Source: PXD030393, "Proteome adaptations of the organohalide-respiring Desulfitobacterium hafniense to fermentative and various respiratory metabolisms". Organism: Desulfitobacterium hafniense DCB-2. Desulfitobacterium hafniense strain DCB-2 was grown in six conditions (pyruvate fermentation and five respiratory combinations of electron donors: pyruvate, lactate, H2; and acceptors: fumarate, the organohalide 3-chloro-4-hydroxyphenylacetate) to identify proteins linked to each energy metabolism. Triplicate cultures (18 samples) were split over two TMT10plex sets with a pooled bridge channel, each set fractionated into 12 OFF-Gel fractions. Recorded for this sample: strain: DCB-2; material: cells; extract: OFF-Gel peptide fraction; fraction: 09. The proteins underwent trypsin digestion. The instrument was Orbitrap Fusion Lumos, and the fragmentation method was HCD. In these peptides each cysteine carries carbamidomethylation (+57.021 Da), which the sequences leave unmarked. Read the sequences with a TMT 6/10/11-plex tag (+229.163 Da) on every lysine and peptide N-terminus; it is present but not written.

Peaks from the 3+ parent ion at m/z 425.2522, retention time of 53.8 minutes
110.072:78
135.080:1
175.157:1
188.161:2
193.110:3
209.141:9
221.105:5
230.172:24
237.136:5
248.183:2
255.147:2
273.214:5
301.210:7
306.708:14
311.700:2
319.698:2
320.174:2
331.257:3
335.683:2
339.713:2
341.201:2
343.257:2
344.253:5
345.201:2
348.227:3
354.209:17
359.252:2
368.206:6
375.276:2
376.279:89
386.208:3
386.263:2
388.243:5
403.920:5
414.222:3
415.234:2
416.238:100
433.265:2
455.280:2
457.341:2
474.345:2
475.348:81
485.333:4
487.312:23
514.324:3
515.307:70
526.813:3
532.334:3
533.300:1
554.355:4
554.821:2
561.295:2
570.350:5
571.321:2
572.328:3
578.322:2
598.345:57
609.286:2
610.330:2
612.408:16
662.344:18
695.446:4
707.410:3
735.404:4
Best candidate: ADVM(ox)HVK
Posterior probability: 0.99
Other contenders: none
Molecular formula: C50[13C]8H98N12[15N]2O15S
Monoisotopic mass: 1272.7266 Da
Precursor mass error: +6.4 ppm
Backbone bonds with an ion: 6 of 6
Measured neutral mass: 1272.735 Da
Residues the ladder does not order: none
Assignments: [(416.238, "b2+"), (376.279, "y1+"), (475.348, "y2+"), (110.072, "H immonium"), (515.307, "b3+"), (598.345, "b4-CH4SO+"), (230.172, "cleaved tag"), (487.312, "a3+"), (662.344, "b4+"), (612.408, "y3+"), (306.708, "y3++"), (209.141, "int(HV-CO)"), (301.210, "b1+"), (388.243, "a2+"), (403.920, "prec-CH4SO+++"), (273.214, "a1+"), (237.136, "int(HV)"), (695.446, "y4-CH4SO+"), (735.404, "b5-CH4SO+"), (359.252, "y1-NH3+"), (457.341, "y2-H2O+")]